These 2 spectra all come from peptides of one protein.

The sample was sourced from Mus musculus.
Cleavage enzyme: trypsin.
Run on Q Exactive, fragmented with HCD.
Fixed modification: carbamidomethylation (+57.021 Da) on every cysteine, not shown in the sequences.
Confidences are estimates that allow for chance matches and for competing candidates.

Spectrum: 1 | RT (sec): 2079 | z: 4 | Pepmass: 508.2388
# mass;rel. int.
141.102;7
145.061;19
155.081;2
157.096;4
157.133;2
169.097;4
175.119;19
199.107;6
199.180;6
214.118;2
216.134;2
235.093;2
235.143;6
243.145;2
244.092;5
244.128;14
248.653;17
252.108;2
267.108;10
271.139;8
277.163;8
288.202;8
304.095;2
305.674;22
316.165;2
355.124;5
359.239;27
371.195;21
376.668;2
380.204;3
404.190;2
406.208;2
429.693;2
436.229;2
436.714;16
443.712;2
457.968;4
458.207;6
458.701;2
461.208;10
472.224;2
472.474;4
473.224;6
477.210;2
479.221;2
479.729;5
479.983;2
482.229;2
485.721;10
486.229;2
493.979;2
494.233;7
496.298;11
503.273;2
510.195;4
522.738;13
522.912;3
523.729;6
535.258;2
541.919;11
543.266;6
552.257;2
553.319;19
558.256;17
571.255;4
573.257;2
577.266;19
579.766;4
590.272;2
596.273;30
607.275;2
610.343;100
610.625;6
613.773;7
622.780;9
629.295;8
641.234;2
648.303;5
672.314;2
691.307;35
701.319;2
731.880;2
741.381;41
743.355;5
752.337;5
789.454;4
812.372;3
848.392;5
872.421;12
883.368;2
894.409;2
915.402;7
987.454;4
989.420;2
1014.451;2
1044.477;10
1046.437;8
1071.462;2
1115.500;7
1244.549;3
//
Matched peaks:
145.06  b2
157.10  internal GV
175.12  y1
216.13  a3
244.09  internal AGD
244.13  b3
248.65  y4²⁺
252.11  internal GGH
267.11  internal HE
277.16  y5²⁺
288.20  y2
304.10  internal GDM
305.67  y6²⁺
316.17  b5-H2O²⁺
359.24  y3
371.20  y7²⁺
380.20  internal K[GG]H
406.21  internal YK[GG]
436.71  y8²⁺
461.21  y13³⁺
472.22  y16⁴⁺
494.23  y9²⁺
496.30  y4
522.74  y10²⁺
541.92  y14³⁺
543.27  internal YK[GG]H
553.32  y5
558.26  y11²⁺
579.77  b10²⁺
596.27  y15³⁺
610.34  y6
613.77  y12-H2O²⁺
622.78  y12²⁺
629.30  y16³⁺
648.30  y17³⁺
691.31  y13²⁺
741.38  y7
812.37  y14²⁺
872.42  y8
987.45  y9
1044.48  y10
1115.50  y11
1244.55  y12
Assignment: SGVYK[GG]HEAGDMMGGHAIR, probability 0.99

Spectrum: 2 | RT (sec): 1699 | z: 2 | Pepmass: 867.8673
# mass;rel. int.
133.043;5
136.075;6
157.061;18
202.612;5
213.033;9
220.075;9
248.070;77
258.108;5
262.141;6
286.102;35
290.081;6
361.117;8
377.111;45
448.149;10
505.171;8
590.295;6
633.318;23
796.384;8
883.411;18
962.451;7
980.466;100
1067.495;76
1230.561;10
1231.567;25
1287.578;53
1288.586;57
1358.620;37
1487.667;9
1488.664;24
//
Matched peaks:
133.04  immonium C(cam)
136.08  immonium Y
220.08  a2
248.07  b2
258.11  internal EAG
262.14  y2
290.08  internal CE
361.12  internal CEA
377.11  b3
448.15  b4
505.17  b5
590.30  internal PSYK[GG]
633.32  y4
796.38  y5
883.41  y6
962.45  y7-H2O
980.47  y7
1067.50  y8
1230.56  y9
1287.58  y10
1288.59  y10 M+1
1358.62  y11
1487.67  y12
Assignment: SCEAGYSPSYK[GG]EDK, probability 0.99

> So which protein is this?
Cathepsin B (Ctsb, P10605).

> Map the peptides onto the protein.
SCEAGYSPSYKEDK (210-223), SGVYKHEAGDMMGGHAIR (264-281).

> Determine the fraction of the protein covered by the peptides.
They cover 32 of 339 residues (9%).